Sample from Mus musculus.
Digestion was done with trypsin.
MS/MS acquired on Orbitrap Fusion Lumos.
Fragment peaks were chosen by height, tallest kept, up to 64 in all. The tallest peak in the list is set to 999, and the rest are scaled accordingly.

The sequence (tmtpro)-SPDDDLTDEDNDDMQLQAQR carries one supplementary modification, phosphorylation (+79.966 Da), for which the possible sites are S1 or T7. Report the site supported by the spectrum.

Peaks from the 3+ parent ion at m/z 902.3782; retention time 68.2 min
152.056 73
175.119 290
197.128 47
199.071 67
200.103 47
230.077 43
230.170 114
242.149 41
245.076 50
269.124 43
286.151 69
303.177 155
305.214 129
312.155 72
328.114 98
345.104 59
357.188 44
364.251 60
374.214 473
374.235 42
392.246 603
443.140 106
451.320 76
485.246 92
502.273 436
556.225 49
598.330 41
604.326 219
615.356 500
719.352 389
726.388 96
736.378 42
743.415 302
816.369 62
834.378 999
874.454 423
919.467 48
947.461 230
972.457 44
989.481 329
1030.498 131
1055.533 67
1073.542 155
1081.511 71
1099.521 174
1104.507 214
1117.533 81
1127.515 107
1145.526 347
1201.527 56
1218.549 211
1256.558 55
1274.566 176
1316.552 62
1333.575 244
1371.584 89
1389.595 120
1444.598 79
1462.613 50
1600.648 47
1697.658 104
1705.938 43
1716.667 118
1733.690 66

The site is T7, that is, (tmtpro)-SPDDDLT(ph)DEDNDDMQLQAQR. When tested against b1 at 392.246, b4 at 719.352 and b5 at 834.378, the placement at T7 holds and the placement at S1 does not.

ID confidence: high, 99%
Fragment annotation:
mz,ion
175.119,y1
200.103,int(QA)
230.077,int(DN)
242.149,int(QL)
245.076,int(DE)
286.151,y2-NH3
303.177,y2
305.214,tag ion
328.114,int(PDD)
345.104,int(DND)
357.188,y3-NH3
364.251,a1
374.214,y3
392.246,b1
443.140,int(PDDD)
485.246,y4-NH3
502.273,y4
556.225,int(PDDDL)
598.330,y5-NH3
604.326,b3
615.356,y5
719.352,b4
726.388,y6-NH3
743.415,y6
816.369,b5-H2O
834.378,b5
874.454,y7
919.467,a6
947.461,b6
972.457,y8-NH3
989.481,y8
1030.498,b7-H3PO4
1104.507,y9
1145.526,b8-H3PO4
1201.527,y10-NH3
1218.549,y10
1274.566,b9-H3PO4
1316.552,y11-NH3
1333.575,y11
1389.595,b10-H3PO4
1444.598,y12-H2O
1462.613,y12
1733.690,b13-H3PO4